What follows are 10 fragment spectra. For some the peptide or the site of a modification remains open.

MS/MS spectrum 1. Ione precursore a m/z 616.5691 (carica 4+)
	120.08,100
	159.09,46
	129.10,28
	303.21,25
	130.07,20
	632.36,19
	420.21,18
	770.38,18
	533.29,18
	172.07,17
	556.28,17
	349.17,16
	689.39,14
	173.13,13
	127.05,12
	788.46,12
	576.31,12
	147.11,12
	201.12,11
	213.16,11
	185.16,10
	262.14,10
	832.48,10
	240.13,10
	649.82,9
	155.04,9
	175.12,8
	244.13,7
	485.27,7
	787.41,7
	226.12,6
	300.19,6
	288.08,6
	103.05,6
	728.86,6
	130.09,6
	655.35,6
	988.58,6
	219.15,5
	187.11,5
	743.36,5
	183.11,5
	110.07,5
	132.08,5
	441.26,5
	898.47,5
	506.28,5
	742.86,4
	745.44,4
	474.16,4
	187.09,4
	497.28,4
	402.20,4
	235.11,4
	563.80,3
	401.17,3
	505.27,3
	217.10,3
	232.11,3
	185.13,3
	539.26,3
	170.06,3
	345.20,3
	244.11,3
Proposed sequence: GNLDVDKLN[+0.9840]GDWFSIVLASDKR - 0.65; anything else - 0.35
Peak annotations:
ion	m/z
imm. F	120.08
b2-NH3	155.04
imm. W	159.09
b2	172.07
y1	175.12
internal N[+0.9840]GD	288.08
internal SIV	300.19
y2	303.21
y6++	345.20
internal LN[+0.9840]GD	401.17
internal ASDK	402.20
internal N[+0.9840]GDW	474.16
y4	505.27
y5	576.31
y6	689.39
y7	788.46
y9	988.58

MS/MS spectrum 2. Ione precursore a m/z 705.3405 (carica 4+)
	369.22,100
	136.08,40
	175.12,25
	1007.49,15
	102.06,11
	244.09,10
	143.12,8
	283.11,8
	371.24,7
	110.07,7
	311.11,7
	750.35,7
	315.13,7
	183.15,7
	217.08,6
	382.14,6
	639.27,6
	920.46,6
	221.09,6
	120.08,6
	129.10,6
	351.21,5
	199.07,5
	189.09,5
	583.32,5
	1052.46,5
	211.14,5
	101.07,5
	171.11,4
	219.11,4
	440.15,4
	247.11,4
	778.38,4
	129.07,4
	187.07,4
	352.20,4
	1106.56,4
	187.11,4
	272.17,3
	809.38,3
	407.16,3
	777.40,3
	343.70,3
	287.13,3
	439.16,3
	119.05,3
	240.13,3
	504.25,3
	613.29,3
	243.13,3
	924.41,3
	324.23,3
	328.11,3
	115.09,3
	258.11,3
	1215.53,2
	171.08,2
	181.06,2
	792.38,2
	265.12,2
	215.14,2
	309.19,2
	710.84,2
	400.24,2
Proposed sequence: M[+15.9949]YQKPIIQ[+0.9840]SEYGADAVSGLHEDPPR - 0.65; M[+15.9949]YQ[+0.9840]KPIIQSEYGADAVSGLHEDPPR - 0.25; M[+15.9949]YQKPIIQSEYGADAVSGLHEDPPR isolated at M+1 - 0.05
Source protein: Beta-glucuronidase (Gusb, P06760)
Taxon: Rattus norvegicus
Peak annotations under the best match:
ion	m/z
imm. Q	101.07
imm. E	102.06
imm. H	110.07
internal GA	129.07
imm. Y	136.08
internal AV-CO	143.12
internal AV	171.11
y1	175.12
internal PI-CO	183.15
internal AD	187.07
internal VS	187.11
internal Q[+0.9840]S-CO	189.09
internal Q[+0.9840]S-H2O	199.07
internal PI	211.14
internal IQ[+0.9840]-CO	215.14
internal Q[+0.9840]S	217.08
internal YG	221.09
internal IQ[+0.9840]	243.13
internal GAD	244.09
b2-CH4SO	247.11
internal ADA	258.11
y2	272.17
a2	283.11
b2	311.11
internal GADA	315.13
internal PII	324.23
y3-H2O	351.21
y3-NH3	352.20
y3	369.22
internal HED	382.14
internal YGAD	407.16
b3	439.16
y9++	504.25
y5	613.29
y14++	710.84
y6	750.35
b6	777.40
y15++	792.38
y8	920.46
y9	1007.49
b9	1106.56

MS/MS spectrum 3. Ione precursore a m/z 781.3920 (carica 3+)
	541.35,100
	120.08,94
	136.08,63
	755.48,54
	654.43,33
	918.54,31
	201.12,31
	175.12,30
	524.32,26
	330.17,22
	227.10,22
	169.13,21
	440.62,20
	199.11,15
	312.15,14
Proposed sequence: EVTMTTPESVSDFYTLPVGIR - 0.90
Modified residues: none
Theoretical neutral mass: 2341.1512 Da
Source protein: Beta-glucuronidase (Gusb, P06760)
Taxon: Rattus norvegicus
Stretches of unproven order: E1-T3, M4-F13, P17-I20
Peak annotations:
ion	m/z
imm. F	120.08
imm. Y	136.08
y1	175.12
internal TP	199.11
a2	201.12
internal PE	227.10
b3-H2O	312.15
b3	330.17
y5-NH3	524.32
y5	541.35
y6	654.43
y7	755.48
y8	918.54

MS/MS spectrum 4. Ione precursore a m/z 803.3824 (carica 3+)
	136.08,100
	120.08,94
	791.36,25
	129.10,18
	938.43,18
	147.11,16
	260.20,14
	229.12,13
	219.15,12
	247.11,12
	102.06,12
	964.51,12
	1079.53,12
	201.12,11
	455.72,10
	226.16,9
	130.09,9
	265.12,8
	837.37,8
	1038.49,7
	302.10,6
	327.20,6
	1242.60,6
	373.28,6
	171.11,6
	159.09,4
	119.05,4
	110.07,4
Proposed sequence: TPKDGEYFVEYDGGNTFN[+0.9840]ILK - 0.50; TPKDGEYFVEYDGGN[+0.9840]TFNILK - 0.35; anything else - 0.15
Positional isomers that this scan does not fully resolve.
Source protein: Alpha-2u globulin (Mup5, Q9JJI2)
Taxon: Rattus norvegicus
Peak annotations under the best match:
ion	m/z
imm. E	102.06
imm. F	120.08
y1-H2O	129.10
y1-NH3	130.09
imm. Y	136.08
y1	147.11
a2	171.11
internal VE-CO	201.12
internal PK	226.16
internal VE	229.12
y2	260.20
internal DGE	302.10
b3	327.20
y3	373.28
b7	791.36
b8	938.43
y9	964.51
y10	1079.53
y11	1242.60

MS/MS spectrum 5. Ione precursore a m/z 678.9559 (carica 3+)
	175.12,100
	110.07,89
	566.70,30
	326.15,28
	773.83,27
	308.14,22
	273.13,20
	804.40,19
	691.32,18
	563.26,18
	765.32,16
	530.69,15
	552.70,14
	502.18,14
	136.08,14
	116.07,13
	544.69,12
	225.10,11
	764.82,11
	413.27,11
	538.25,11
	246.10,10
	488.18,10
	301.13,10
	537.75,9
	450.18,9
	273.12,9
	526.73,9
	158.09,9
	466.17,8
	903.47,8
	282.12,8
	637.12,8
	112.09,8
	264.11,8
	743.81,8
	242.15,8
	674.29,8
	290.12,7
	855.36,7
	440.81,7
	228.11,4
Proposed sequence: TSHYPYSEEVLQLC[+57.0215]DR, carrying a calcium ion in place of two protons (+37.947 Da) at an undetermined site - 0.90
Source protein: Beta-glucuronidase (Gusb, P06760)
Taxon: Rattus norvegicus
Peak annotations:
ion	m/z
imm. H	110.07
imm. R-NH3	112.09
imm. Y	136.08
y1-NH3	158.09
y1	175.12
internal SH	225.10
internal LQ	242.15
y2-NH3	273.12
internal HY-CO	273.13
internal HY	301.13
b3-H2O	308.14
b3	326.15
y3	450.18
b8++	502.18
y4	563.26
b9++	566.70
y5-NH3	674.29
y5	691.32
y12-H2O++	764.82
y12-NH3++	765.32
y12++	773.83
y6	804.40
y13++	855.36
y7	903.47

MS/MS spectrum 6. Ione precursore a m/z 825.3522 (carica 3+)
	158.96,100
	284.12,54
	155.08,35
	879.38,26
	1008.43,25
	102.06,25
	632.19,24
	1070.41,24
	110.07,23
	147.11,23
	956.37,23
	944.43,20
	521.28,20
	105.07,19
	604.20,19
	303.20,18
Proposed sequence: SC[+57.0215]C[+57.0215]SHPLNNPGELEENDAM[+15.9949]GVK - 0.90
Modified residues: carbamidomethylation on C2, carbamidomethylation on C3 and oxidation on M19
Theoretical neutral mass: 2473.0308 Da
Source protein: Isopentenyl-diphosphate Delta-isomerase 1 (Idi1, O35760)
Taxon: Rattus norvegicus
Stretches of unproven order: S1-H5, P6-N8, P10-L13, E15-D17, A18-M19, G20-V21
Peak annotations:
ion	m/z
imm. E	102.06
imm. H	110.07
y1	147.11
internal PG	155.08
internal PGE	284.12
y3	303.20
y5	521.28
a5	604.20
b5	632.19
y8	879.38
y9-CH4SO	944.43
b8	956.37
y9	1008.43
b9	1070.41

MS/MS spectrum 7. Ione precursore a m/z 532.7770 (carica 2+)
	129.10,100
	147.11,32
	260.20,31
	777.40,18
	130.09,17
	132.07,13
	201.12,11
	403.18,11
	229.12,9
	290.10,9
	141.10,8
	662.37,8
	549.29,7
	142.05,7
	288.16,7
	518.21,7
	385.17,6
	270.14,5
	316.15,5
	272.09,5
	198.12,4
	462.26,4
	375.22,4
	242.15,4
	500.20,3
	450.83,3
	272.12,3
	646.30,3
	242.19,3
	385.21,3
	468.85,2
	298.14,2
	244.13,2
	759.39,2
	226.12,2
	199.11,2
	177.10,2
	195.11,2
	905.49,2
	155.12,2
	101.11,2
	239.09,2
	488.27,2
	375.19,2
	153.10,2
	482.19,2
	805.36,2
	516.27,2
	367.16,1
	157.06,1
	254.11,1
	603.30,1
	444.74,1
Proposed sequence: TK[+58.0055]DLSSDIK - 0.35; [+58.0055]-TKDLSSDIK - 0.20; anything else - 0.45
Positional isomers that this scan does not fully resolve.
Peak annotations under the best match:
ion	m/z
imm. K	101.11
y1-H2O	129.10
y1-NH3	130.09
y1	147.11
internal LS	201.12
internal DL	229.12
y2-H2O	242.19
y2	260.20
b2-H2O	270.14
internal SSD-H2O	272.09
b2	288.16
internal SSD	290.10
internal DLS-H2O	298.14
internal DLS	316.15
a3	375.19
y3	375.22
b3-H2O	385.17
b3	403.18
y4	462.26
a4	488.27
b4	516.27
y5	549.29
b5	603.30
y6	662.37
y7-H2O	759.39
y7	777.40
b7	805.36

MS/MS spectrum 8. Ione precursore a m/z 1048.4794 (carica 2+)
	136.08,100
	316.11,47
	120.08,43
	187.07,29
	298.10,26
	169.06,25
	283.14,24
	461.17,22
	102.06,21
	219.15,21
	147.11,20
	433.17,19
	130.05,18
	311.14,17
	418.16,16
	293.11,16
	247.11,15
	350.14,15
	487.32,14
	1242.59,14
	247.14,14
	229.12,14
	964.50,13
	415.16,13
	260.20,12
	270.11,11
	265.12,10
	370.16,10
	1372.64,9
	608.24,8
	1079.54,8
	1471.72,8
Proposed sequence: EGEYFVEYDGGN[+0.9840]TFNILK - 0.80; anything else - 0.20
Peak annotations:
ion	m/z
a1	102.06
imm. F	120.08
imm. Y	136.08
y1	147.11
b2-H2O	169.06
b2	187.07
internal FV-CO	219.15
internal VE	229.12
internal FV	247.14
y2	260.20
internal EY-CO	265.12
internal YF-CO	283.14
internal EY	293.11
b3-H2O	298.10
internal YF	311.14
b3	316.11
internal GEY	350.14
b4-H2O	461.17
y4	487.32
b5-H2O	608.24
y9	964.50
y10	1079.54
y11	1242.59

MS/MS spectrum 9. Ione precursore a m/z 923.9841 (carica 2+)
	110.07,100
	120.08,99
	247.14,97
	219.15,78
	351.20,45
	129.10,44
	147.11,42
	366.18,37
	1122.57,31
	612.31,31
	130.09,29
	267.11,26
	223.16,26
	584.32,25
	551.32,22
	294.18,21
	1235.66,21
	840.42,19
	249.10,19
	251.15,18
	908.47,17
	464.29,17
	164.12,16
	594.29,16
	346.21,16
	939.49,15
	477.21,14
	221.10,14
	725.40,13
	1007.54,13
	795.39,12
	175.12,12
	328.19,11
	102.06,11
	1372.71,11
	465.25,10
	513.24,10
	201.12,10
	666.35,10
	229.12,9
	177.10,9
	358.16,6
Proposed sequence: VFVEHIDVLEN[+0.9840]SLGFK - 0.99
Modified residues: deamidation on N11
Theoretical neutral mass: 1845.9513 Da
Source protein: Lipocalin/cytosolic fatty-acid binding domain-containing protein (Mup4-ps5, M0R620)
Taxon: Rattus norvegicus
Stretches of unproven order: V1-F2
Peak annotations:
ion	m/z
imm. E	102.06
imm. H	110.07
imm. F	120.08
y1-H2O	129.10
y1-NH3	130.09
y1	147.11
internal SL	201.12
a2	219.15
internal HI-CO	223.16
internal VE	229.12
b2	247.14
internal EH-H2O	249.10
internal HI	251.15
internal EH	267.11
y2	294.18
internal IDV	328.19
b3	346.21
y3	351.20
internal LEN[+0.9840]	358.16
internal VEH	366.18
y4	464.29
internal HIDV	465.25
internal FVEH	513.24
y5	551.32
a5	584.32
b5	612.31
y6	666.35
b6	725.40
y7	795.39
b7	840.42
y8	908.47
b8	939.49
y9	1007.54
y10	1122.57
y11	1235.66
y12	1372.71

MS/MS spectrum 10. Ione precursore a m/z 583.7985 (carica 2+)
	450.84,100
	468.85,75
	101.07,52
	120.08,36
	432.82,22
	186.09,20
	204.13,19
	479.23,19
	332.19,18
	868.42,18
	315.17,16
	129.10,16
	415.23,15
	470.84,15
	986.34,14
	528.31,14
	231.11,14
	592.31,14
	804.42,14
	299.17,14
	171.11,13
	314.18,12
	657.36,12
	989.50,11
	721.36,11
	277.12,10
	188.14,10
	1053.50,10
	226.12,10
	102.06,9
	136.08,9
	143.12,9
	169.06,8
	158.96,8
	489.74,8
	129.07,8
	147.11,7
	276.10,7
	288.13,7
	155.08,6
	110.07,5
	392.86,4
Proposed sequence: IGQFQ[+0.9840]LM[+15.9949]QGK - 0.99
Modified residues: deamidation on Q5 and oxidation on M7
Theoretical neutral mass: 1165.5801 Da
Source protein: Isovaleryl-CoA dehydrogenase, mitochondrial (Ivd, P12007)
Taxon: Rattus norvegicus
Stretches of unproven order: none
Peak annotations:
ion	m/z
imm. Q	101.07
imm. F	120.08
y1-H2O	129.10
a2	143.12
y1	147.11
b2	171.11
y2	204.13
b3	299.17
y3-H2O	314.18
y3-NH3	315.17
y3	332.19
y4-CH4SO	415.23
y4	479.23
y5-CH4SO	528.31
y5	592.31
y6-CH4SO	657.36
y6	721.36
y7-CH4SO	804.42
y7	868.42
y9-CH4SO	989.50
y9	1053.50

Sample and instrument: In terms of species, the sample is from Rattus norvegicus. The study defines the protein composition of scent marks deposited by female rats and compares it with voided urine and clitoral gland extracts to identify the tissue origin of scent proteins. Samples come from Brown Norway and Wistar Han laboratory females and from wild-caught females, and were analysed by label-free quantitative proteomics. Protein digestion was performed with trypsin.